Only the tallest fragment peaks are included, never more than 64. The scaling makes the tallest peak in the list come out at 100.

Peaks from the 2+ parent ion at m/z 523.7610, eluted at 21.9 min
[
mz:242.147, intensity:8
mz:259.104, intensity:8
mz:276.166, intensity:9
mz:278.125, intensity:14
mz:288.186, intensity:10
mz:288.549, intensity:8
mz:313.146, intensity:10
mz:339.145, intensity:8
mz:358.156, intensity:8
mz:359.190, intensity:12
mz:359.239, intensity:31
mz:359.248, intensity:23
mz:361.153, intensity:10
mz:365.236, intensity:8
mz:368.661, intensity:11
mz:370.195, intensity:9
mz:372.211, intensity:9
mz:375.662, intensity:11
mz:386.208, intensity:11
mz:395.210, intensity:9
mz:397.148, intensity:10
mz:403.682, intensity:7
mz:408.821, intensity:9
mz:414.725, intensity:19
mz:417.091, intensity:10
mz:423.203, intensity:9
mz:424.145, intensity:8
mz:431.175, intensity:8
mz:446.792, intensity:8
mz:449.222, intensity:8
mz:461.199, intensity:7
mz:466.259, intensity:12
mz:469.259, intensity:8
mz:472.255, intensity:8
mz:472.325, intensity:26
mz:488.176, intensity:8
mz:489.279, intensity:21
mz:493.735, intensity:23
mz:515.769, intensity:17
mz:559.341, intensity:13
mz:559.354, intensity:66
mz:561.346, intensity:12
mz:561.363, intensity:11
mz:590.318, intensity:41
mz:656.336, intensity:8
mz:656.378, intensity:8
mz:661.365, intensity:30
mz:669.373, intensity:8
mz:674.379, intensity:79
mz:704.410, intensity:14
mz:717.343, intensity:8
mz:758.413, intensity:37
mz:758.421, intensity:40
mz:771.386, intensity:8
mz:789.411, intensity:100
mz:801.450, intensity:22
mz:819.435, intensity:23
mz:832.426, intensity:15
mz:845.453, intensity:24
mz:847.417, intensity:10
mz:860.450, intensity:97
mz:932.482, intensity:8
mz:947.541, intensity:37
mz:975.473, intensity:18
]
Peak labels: 359.239 is y3, 472.325 is y4, 559.354 is y5, 674.379 is y6, 789.411 is y7, 395.210 is y7^2, 860.450 is y8, 975.473 is y9, 656.378 is y6-H2O, 771.386 is y7-H2O, 386.208 is y7-H2O^2, 431.175 is internal DDSL
Putative peptide: ADADDSLALR
Conf.: 99%
Chemical formula: C42H71N13O18
Calculated monoisotopic mass: 1045.5040 Da
Precursor mass error: +3.3 ppm
Matched intensity: 39%
Bonds covered: 7 of 9
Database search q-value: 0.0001
Protein: Erythritol catabolism regulatory protein EryD (eryD, Q2YIQ4)
Organism: Brucella abortus
Order not fixed by the main ion series: A8-R10
Further peaks fit a co-eluting peptide: LSSPATLNSR/2 at m/z 523.29, with 489.279 is y4, 661.365 is y6, 758.413 is y7, 845.453 is y8, 932.482 is y9

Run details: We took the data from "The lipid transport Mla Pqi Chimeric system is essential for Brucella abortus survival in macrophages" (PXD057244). Sample from Brucella abortus. The study characterises Mpc, a lipid transport complex with homology to the Mla and Pqi systems, in Brucella abortus, looking at its roles in envelope stress tolerance, macrophage survival and outer membrane vesicle lipid composition. This proteomics dataset is a Strep-tag pull-down of MpcA from a strain carrying chromosomal MpcA-StrepTag, used to identify its interaction partners. The sample: material: cell lysate; extract: Strep-tag affinity pull-down of MpcA (MagStrep XT beads). Digestion: trypsin. Instrument | timsTOF Pro.